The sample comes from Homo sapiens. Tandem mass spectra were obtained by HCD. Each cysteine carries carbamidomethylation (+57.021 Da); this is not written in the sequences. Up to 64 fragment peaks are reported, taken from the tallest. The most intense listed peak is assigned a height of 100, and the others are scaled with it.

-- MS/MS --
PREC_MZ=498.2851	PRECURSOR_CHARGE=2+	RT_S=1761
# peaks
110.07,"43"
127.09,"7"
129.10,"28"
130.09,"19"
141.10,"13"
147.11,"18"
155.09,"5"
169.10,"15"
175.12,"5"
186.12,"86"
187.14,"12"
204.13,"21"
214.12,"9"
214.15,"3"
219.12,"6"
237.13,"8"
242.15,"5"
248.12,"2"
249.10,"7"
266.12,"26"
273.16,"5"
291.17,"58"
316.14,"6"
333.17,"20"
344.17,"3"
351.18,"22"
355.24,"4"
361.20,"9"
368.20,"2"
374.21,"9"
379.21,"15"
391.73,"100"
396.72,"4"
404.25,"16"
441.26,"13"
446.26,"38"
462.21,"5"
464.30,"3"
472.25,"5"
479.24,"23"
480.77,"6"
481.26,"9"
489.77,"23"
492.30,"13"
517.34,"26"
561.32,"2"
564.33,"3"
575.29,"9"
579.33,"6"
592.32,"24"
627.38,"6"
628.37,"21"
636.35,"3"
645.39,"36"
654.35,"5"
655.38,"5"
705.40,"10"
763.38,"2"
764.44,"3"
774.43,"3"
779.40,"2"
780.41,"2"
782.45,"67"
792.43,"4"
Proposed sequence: NVHQLISGK
Probability correct: 0.99
Calculated mass: 994.5560 Da
Precursor mass error: -0.3 ppm
Bonds covered: 8 of 8
Protein: 1-acylglycerol-3-phosphate O-acyltransferase PNPLA3 (PNPLA3, Q9NST1)
Observed mass: 994.556 Da
Identified fragments: 110.07 immonium H; 129.10 y(1)-H2O; 130.09 y(1)-NH3; 147.11 y(1); 186.12 a(2); 204.13 y(2); 214.12 b(2); 214.15 int QL-CO; 237.13 int VH; 242.15 int QL; 266.12 int HQ; 273.16 y(3)-H2O; 291.17 y(3); 333.17 b(3)-H2O; 351.18 b(3); 355.24 int QLI; 379.21 int HQL; 391.73 y(7)(2+); 396.72 b(7)(2+); 404.25 y(4); 441.26 y(8)(2+); 462.21 b(4)-NH3; 479.24 b(4); 489.77 precursor-NH3(2+); 492.30 int HQLI; 517.34 y(5); 564.33 a(5); 575.29 b(5)-NH3; 592.32 b(5); 627.38 y(6)-H2O; 628.37 y(6)-NH3; 645.39 y(6); 705.40 b(6); 764.44 y(7)-H2O; 774.43 b(7)-H2O; 782.45 y(7); 792.43 b(7)